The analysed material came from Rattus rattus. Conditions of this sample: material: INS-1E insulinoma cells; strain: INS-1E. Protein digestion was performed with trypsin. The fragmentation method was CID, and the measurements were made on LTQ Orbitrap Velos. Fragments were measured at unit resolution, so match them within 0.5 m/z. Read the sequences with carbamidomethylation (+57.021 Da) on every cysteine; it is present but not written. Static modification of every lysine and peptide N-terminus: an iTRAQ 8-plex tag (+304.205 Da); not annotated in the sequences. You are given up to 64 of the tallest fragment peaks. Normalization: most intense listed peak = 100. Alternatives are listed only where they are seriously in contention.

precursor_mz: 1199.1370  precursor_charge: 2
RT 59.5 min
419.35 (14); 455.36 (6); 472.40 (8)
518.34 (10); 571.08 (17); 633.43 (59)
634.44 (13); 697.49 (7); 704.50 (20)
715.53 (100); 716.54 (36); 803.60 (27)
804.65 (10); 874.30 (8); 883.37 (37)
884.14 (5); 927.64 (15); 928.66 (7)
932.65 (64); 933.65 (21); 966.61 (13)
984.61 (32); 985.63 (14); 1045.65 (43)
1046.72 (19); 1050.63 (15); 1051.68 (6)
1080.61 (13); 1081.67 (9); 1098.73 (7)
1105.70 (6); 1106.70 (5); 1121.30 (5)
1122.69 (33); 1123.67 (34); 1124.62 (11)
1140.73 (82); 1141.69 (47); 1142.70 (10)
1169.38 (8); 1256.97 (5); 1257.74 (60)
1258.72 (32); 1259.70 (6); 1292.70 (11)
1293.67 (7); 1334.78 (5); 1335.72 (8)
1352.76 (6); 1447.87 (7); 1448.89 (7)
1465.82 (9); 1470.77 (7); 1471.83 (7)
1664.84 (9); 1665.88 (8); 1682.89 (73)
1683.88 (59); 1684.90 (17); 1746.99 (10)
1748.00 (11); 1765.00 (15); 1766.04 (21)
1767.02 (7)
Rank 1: NVDAVEIPDGRPDSGVPSLR (0.99)
Modified residues: only the fixed ones
Molecular formula: C95[13C]7H169N30[15N]O35
Theoretical neutral mass: 2396.2603 Da
Error: -0.3 ppm
Intensity explained: 77%
Cleavages seen: 12 of 19
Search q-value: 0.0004
Stretches of unproven order: G10-R11, P12-D13, S14-V16, P17-R20
Interpreted peaks: 715.53 [y7+], 1140.73 [y11+], 1682.89 [b13+], 932.65 [b6+], 1257.74 [b9+], 633.43 [b3+], 1683.88 [b13+ iso1], 1141.69 [y11+ iso1], 1045.65 [b7+], 883.37 [y17++], 716.54 [y7+ iso1], 1123.67 [y11-NH3+], 1258.72 [b9+ iso1], 803.60 [b5+], 933.65 [b6+ iso1], 704.50 [b4+], 1046.72 [b7+ iso1], 571.08 [y11++], 927.64 [y9+], 1765.00 [y17+], 419.35 [b1+], 634.44 [b3+ iso1], 1746.99 [y17-H2O+], 518.34 [b2+], 804.65 [b5+ iso1], 1142.70 [b8+], 1465.82 [y14+], 472.40 [y4+], 1335.72 [y13-NH3+], 697.49 [y7-H2O+], 1470.77 [b11+], 1447.87 [y14-H2O+], 928.66 [y9+ iso1], 1471.83 [b11+ iso1], 1352.76 [y13+], 455.36 [y4-NH3+], 1334.78 [y13-H2O+]